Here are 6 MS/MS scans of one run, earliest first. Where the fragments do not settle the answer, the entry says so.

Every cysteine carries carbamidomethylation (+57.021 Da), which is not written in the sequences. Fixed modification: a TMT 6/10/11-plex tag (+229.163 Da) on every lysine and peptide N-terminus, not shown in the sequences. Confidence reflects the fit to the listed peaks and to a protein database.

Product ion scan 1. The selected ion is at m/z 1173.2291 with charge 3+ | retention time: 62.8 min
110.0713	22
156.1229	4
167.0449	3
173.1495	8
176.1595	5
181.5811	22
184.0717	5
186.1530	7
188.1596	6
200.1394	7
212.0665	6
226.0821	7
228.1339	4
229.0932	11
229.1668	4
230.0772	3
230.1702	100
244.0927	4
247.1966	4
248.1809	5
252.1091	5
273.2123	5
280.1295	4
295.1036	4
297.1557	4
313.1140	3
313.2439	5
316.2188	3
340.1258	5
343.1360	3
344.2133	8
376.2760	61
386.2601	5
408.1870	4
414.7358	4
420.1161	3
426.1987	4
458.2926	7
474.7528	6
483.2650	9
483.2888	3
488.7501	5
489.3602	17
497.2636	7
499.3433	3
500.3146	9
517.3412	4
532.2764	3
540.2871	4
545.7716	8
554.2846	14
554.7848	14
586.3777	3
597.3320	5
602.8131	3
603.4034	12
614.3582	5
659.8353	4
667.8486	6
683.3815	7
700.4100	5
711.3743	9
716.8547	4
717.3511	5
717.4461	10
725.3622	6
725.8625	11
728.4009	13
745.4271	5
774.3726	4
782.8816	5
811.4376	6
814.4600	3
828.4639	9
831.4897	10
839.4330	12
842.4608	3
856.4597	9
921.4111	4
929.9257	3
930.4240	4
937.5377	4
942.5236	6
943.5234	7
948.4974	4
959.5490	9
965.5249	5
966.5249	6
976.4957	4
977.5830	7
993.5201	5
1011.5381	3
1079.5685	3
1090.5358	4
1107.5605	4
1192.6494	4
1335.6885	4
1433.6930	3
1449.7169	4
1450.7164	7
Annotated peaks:
* 110.0713 = immonium H
* 200.1394 = internal NL-CO
* 226.0821 = internal EN-H2O
* 228.1339 = internal NL
* 229.0932 = internal NN
* 230.0772 = internal ND
* 230.1702 = intact tag
* 244.0927 = internal EN
* 252.1091 = internal HN
* 316.2188 = a1
* 343.1360 = internal NNN
* 344.2133 = b1
* 376.2760 = y1
* 483.2888 = b2-NH3
* 488.7501 = b6-NH3(2+)
* 489.3602 = y2
* 497.2636 = b6(2+)
* 500.3146 = b2
* 545.7716 = b7-NH3(2+)
* 554.2846 = b7(2+)
* 554.7848 = b7(2+)+i
* 586.3777 = y3-NH3
* 597.3320 = b3-NH3
* 603.4034 = y3
* 614.3582 = b3
* 667.8486 = b9(2+)
* 700.4100 = a4
* 711.3743 = b4-NH3
* 716.8547 = b10-NH3(2+)
* 717.3511 = b10-NH3(2+)+i
* 717.4461 = y4
* 725.3622 = b10(2+)
* 725.8625 = b10(2+)+i
* 728.4009 = b4
* 782.8816 = b11(2+)
* 814.4600 = y5-NH3
* 828.4639 = a5
* 831.4897 = y5
* 839.4330 = b5-NH3
* 856.4597 = b5
* 942.5236 = y6-NH3
* 943.5234 = y6-NH3+i
* 959.5490 = y6
* 965.5249 = a6
* 966.5249 = a6+i
* 976.4957 = b6-NH3
* 993.5201 = b6
* 1079.5685 = a7
* 1090.5358 = b7-NH3
* 1107.5605 = b7
* 1449.7169 = b10
* 1450.7164 = b10+i
Sequence: NRNNQHNLNDN(deam)ES(ph)NLENNIQNNNIK isolated at M+1 (40%); else NRNNQHNLNDNES(ph)NLENNIQNNNIK isolated at M+2 (25%); else NRNNQHNLNDNES(ph)NLEN(deam)NIQNNNIK isolated at M+1 (5%); else NRNNQHNLNDNES(ph)N(deam)LENNIQNNNIK isolated at M+1 (5%)
Either deamidation, or the instrument picked a heavier isotope.
Protein: SCD domain-containing protein (PF3D7_1456500, Q8IKR4)
Protein's organism: Plasmodium falciparum
Neutral mass: 3516.665 Da (M+1 peak)

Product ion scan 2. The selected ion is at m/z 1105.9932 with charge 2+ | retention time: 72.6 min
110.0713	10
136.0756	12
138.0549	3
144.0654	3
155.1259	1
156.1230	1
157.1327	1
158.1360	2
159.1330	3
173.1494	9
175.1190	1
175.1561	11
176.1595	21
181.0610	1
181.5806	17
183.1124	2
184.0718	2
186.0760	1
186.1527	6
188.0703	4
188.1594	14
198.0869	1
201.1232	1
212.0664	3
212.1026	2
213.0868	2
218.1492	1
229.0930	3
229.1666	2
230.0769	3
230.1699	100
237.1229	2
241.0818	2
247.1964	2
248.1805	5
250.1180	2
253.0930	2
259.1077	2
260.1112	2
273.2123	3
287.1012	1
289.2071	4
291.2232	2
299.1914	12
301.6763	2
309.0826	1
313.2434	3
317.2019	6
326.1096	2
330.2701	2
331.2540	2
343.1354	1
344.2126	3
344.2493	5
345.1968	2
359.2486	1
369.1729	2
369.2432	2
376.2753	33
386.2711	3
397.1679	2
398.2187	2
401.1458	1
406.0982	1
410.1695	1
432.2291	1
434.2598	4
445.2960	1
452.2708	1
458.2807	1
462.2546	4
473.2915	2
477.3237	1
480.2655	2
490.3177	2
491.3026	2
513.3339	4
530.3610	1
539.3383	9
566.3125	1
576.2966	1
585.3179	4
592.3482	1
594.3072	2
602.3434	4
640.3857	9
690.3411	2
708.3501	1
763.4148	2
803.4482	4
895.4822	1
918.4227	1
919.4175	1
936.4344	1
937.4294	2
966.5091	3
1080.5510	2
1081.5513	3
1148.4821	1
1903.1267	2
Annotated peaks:
* 136.0756 = immonium Y
* 230.1699 = intact tag
* 289.2071 = a1
* 317.2019 = b1
* 343.1354 = internal NNN
* 359.2486 = y1-NH3
* 376.2753 = y1
* 452.2708 = a2
* 462.2546 = b2-H2O
* 480.2655 = b2
* 539.3383 = y2
* 566.3125 = a3
* 576.2966 = b3-H2O
* 594.3072 = b3
* 640.3857 = y3
* 690.3411 = b4-H2O
* 708.3501 = b4
* 803.4482 = y4
* 918.4227 = b6-H2O
* 919.4175 = b6-NH3
* 936.4344 = b6
* 937.4294 = b6+i
* 1148.4821 = b8-NH3
Sequence: SYNNNNNN(deam)Y(ph)YTYK (55%); else SYNNNNN(deam)NY(ph)YTYK (20%); else SYNNNN(deam)NNY(ph)YTYK (10%); else SYNNN(deam)NNNY(ph)YTYK (5%)
Protein: CCAAT-box DNA binding protein subunit B (PF3D7_0618000, C6KT20)
Protein's organism: Plasmodium falciparum
Neutral mass: 2209.972 Da

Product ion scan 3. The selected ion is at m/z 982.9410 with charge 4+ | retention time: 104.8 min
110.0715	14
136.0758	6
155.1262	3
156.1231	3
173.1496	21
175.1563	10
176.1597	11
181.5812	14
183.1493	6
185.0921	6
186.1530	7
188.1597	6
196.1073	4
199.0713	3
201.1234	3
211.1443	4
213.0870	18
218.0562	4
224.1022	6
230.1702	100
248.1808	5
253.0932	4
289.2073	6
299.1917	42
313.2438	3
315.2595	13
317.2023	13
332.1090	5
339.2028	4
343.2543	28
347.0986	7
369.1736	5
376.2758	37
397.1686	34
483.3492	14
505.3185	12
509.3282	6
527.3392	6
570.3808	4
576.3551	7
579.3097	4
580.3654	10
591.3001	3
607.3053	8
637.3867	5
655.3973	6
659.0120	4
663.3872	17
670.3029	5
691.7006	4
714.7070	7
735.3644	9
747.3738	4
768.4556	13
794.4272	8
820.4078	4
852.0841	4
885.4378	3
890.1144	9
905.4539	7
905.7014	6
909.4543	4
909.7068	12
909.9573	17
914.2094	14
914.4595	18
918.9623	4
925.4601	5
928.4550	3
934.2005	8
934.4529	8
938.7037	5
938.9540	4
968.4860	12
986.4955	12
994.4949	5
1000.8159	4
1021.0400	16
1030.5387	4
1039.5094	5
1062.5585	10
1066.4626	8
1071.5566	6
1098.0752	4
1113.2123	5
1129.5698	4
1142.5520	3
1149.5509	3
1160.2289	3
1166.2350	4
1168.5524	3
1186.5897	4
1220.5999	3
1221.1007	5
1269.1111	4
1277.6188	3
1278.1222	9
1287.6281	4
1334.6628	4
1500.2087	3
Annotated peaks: none made
Sequence: not identified
Neutral mass: 3927.735 Da

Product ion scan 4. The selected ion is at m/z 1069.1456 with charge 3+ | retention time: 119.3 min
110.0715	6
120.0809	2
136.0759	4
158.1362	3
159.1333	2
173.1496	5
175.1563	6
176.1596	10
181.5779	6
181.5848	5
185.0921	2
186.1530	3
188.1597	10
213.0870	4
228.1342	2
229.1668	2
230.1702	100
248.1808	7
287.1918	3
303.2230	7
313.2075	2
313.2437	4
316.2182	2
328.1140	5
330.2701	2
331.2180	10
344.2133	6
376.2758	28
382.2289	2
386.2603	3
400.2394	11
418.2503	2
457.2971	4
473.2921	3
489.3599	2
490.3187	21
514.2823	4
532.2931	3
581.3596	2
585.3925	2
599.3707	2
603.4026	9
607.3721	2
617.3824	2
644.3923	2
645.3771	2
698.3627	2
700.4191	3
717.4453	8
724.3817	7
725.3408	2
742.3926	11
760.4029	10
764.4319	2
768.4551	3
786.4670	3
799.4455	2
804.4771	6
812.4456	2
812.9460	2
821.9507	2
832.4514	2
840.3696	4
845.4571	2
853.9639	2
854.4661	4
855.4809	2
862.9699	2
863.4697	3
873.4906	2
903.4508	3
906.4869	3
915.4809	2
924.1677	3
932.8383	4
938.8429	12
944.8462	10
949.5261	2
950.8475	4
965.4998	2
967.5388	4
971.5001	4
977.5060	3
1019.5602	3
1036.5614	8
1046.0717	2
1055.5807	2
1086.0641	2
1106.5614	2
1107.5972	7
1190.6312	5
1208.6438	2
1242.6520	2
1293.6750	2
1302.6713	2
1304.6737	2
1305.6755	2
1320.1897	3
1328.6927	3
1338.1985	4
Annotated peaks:
* 136.0759 = immonium Y
* 230.1702 = intact tag
* 303.2230 = a1
* 331.2180 = b1
* 376.2758 = y1
* 400.2394 = b2-H3PO4
* 473.2921 = y2-NH3
* 490.3187 = y2
* 514.2823 = b3-H3PO4
* 585.3925 = y3-H2O
* 603.4026 = y3
* 700.4191 = y4-NH3
* 717.4453 = y4
* 725.3408 = b4
* 742.3926 = b5-H3PO4
* 786.4670 = y5-H2O
* 804.4771 = y5
* 840.3696 = b5
* 855.4809 = b6-H3PO4
* 949.5261 = y6-H2O
* 967.5388 = y6
* 1036.5614 = y7-H3PO4
* 1107.5972 = y8-H3PO4
* 1293.6750 = b7-NH3
Sequence: TS(ph)NLDIKNS(ph)NNT(ph)AS(ph)YSNINK (80%); else T(ph)SNLDIKNS(ph)NNT(ph)AS(ph)YSNINK (10%); else TSNLDIKNS(ph)NNT(ph)AS(ph)YS(ph)NINK (5%)
The peaks do not settle the modification site.
Protein: Uncharacterized protein (PF3D7_1003000, Q8IK06)
Protein's organism: Plasmodium falciparum
Neutral mass: 3204.415 Da

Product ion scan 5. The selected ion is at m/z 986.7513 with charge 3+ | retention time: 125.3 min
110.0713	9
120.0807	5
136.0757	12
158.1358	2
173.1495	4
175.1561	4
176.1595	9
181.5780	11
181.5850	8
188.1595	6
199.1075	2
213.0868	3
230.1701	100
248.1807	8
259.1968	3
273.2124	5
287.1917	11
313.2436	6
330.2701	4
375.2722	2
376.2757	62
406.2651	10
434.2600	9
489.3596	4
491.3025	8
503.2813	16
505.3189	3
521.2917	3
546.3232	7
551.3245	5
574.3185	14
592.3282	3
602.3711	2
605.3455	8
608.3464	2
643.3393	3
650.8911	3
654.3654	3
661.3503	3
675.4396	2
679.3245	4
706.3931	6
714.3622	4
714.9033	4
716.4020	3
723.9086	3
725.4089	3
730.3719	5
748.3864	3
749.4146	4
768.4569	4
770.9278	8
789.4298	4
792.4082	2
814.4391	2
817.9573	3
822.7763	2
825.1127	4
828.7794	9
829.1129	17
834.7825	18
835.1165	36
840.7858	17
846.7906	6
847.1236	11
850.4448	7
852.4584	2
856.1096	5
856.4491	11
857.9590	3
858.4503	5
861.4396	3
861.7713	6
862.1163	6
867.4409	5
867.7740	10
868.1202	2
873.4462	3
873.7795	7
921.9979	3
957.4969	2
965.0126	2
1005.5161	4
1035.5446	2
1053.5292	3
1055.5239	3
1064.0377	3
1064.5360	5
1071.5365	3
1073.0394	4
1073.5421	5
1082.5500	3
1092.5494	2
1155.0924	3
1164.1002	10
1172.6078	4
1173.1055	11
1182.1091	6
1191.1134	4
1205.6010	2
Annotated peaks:
* 120.0807 = immonium F
* 230.1701 = intact tag
* 259.1968 = a1
* 287.1917 = b1
* 376.2757 = y1
* 406.2651 = a2
* 434.2600 = b2
* 491.3025 = y2
* 503.2813 = b3-H2O
* 521.2917 = b3
* 574.3185 = b4-H2O
* 592.3282 = b4
* 605.3455 = y3
* 661.3503 = b5-H3PO4
* 723.9086 = b10-H3PO4(2+)
* 748.3864 = b6-H3PO4
Sequence: GFSAS(ph)SLNNKS(ph)FS(ph)M(ox)T(ph)NDK (30%); else GFSAS(ph)S(ph)LNNKS(ph)FS(ph)M(ox)TNDK (25%); else GFSASS(ph)LNNKS(ph)FS(ph)M(ox)T(ph)NDK (15%)
The peaks do not settle the modification site.
Neutral mass: 2957.232 Da

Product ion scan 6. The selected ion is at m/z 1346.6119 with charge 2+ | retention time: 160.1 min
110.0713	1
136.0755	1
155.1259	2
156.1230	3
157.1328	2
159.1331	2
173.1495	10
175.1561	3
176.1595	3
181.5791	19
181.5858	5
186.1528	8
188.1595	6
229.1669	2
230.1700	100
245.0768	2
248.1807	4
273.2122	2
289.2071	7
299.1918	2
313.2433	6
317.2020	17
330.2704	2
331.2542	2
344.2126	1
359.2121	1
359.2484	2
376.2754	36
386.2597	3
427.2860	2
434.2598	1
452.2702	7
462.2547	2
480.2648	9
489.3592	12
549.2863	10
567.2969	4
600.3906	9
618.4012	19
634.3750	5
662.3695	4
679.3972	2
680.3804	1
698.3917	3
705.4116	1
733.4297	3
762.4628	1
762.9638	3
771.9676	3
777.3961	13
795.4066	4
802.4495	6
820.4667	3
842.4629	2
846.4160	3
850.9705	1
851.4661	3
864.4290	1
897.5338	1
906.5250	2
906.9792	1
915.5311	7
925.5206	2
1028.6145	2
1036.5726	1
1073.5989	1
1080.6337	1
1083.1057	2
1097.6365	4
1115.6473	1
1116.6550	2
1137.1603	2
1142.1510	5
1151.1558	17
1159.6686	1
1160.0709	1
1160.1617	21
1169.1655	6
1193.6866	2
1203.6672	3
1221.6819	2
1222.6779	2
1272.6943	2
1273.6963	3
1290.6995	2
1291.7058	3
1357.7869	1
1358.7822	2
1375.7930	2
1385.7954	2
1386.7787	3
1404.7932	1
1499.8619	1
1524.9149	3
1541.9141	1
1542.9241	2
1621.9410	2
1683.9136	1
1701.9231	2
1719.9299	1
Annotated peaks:
* 136.0755 = immonium Y
* 230.1700 = intact tag
* 289.2071 = a1
* 317.2020 = b1
* 359.2484 = y1-NH3
* 376.2754 = y1
* 452.2702 = a2
* 462.2547 = b2-H2O
* 480.2648 = b2
* 489.3592 = y2
* 549.2863 = b3-H3PO4
* 600.3906 = y3-H2O
* 618.4012 = y3
* 662.3695 = b4-H3PO4
* 733.4297 = y4
* 777.3961 = b5-H3PO4
* 802.4495 = y5-H3PO4
* 915.5311 = y6-H3PO4
* 1028.6145 = y7-H3PO4
Sequence: SYS(ph)LDS(ph)KS(ph)IIS(ph)DELK (95%)
Modifications: phosphorylation on S3, phosphorylation on S6, phosphorylation on S8 and phosphorylation on S11
Error: -0.6 ppm
Backbone bonds with an ion: 6 of 14
Protein: Basal complex transmembrane protein 1 (PF3D7_0611600, C6KSW1)
Protein's organism: Plasmodium falciparum
Neutral mass: 2691.209 Da

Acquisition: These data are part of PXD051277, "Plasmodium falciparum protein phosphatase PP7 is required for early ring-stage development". Organism: Plasmodium falciparum 3D7. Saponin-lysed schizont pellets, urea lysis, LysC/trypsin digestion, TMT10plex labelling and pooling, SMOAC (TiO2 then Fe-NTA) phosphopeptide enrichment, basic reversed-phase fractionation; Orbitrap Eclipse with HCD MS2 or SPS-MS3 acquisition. Experimental condition: strain: 3D7 DiCre PP7-HA:loxP; material: schizonts (saponin-lysed parasite pellet); medium: RPMI 1640 with Albumax II in human erythrocytes; extract: SMOAC phosphopeptide enrichment, basic reversed-phase fractionation; tmt channels: vehicle (DMSO) vs rapamycin-induced PP7 disruption, 5 each; fraction: fraction 4. Peptides were generated by digestion with trypsin. These are HCD spectra acquired on Orbitrap Eclipse.